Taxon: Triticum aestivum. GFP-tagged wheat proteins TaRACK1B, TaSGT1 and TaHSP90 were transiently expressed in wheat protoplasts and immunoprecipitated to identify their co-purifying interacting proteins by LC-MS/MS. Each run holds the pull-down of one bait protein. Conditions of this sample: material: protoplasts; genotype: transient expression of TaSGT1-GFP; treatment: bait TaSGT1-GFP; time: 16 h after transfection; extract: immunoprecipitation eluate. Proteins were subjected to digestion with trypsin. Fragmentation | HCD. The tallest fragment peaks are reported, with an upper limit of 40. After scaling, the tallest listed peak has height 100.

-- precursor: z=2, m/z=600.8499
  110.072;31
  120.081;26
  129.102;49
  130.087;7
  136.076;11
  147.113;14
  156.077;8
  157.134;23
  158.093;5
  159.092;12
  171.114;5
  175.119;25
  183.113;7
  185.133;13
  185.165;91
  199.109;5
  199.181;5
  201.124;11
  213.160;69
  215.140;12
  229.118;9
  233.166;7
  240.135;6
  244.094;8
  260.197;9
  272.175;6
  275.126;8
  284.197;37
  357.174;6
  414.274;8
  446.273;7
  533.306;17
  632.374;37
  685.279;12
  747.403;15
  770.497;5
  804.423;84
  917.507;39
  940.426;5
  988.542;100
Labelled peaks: y1-NH3 at 158.09, int LG at 171.11, y1 at 175.12, a2 at 185.17, b2 at 213.16, int TI at 215.14, b3 at 284.20, y4 at 446.27, y5 at 533.31, y6 at 632.37, y7 at 747.40, y8 at 804.42, y9 at 917.51, y10 at 988.54
Peptide: VIALGDVSGTIR [secure]
Modifications: none
Chemical formula: C52H93N15O17
Calculated monoisotopic mass: 1199.6874 Da
Intensity explained: 64%